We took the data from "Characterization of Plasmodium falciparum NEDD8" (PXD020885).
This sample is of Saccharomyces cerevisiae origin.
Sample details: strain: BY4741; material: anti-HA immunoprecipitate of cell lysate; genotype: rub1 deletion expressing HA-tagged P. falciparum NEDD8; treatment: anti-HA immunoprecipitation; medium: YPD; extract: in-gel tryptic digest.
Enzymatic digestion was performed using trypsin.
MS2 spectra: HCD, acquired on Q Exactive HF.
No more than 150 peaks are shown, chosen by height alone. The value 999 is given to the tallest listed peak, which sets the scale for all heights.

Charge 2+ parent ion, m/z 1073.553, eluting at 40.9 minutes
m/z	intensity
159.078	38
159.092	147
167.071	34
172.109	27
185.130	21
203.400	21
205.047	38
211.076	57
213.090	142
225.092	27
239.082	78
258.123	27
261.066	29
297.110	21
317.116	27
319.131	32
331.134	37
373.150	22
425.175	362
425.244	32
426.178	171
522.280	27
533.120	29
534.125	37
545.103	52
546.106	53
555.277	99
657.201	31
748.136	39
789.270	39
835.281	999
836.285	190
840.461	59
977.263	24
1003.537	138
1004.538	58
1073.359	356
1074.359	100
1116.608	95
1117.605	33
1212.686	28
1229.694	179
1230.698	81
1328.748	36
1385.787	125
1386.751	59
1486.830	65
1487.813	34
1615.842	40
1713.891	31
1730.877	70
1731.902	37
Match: SAAWDETGVLIYSTLNHIR
Reliability: almost certain, 99%
Modified residues: none
Calculated monoisotopic mass: 2145.0855 Da
Matched intensity: 27%
Bond coverage: 10 of 18
From protein: Coatomer subunit alpha (COP1, P53622)
Taxon: Saccharomyces cerevisiae
Observed mass: 2145.091 Da
Stretches of unproven order: S1-A2, A3-W4, S13-R19
Ions assigned:
b2	159.078
W immonium	159.092
int(AWD)	373.150
y4-NH3	522.280
y7	840.461
y8	1003.537
y8 iso1	1004.538
y9	1116.608
y9 iso1	1117.605
y10-NH3	1212.686
y10	1229.694
y10 iso1	1230.698
y11	1328.748
y12	1385.787
y13	1486.830
y14	1615.842
y15-NH3	1713.891
y15	1730.877